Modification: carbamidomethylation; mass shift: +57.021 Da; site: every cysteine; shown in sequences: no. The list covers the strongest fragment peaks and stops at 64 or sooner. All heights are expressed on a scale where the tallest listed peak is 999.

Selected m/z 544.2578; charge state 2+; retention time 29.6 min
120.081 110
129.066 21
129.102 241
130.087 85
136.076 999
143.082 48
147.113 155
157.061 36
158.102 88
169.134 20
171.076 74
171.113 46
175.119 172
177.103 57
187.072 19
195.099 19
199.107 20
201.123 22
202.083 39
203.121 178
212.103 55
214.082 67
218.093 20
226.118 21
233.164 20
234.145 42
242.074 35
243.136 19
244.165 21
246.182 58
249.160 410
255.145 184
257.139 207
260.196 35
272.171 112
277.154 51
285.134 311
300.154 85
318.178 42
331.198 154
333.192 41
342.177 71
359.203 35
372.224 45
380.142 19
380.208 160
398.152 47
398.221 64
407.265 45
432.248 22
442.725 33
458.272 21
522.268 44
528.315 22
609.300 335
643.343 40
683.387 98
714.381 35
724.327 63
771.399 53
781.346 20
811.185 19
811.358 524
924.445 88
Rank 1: YLSDSYSPR
Reliability: 99%
Other candidates: none
Mods: none
Calculated monoisotopic mass: 1086.4982 Da
Mass error: +2.6 ppm
Matched intensity: 49%
Cleavages seen: 8 of 8
Protein: Conserved oligomeric Golgi complex subunit 7 (Cog7, Q3UM29)
Location: 500-508
Protein's organism: Mus musculus
Annotated peaks:
175.119,y1
272.171,y2
359.203,y3
522.268,y4
609.300,y5
724.327,y6
811.358,y7
924.445,y8
277.154,b2
255.145,y2-NH3
342.177,y3-NH3
249.160,a2
201.123,int LS
136.076,immonium Y

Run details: The biological material was derived from Mus musculus. Experimental condition: material: prostate; treatment: untreated; time: 8 weeks. Proteins were digested with trypsin. MS instrument: Q Exactive | fragmentation: HCD.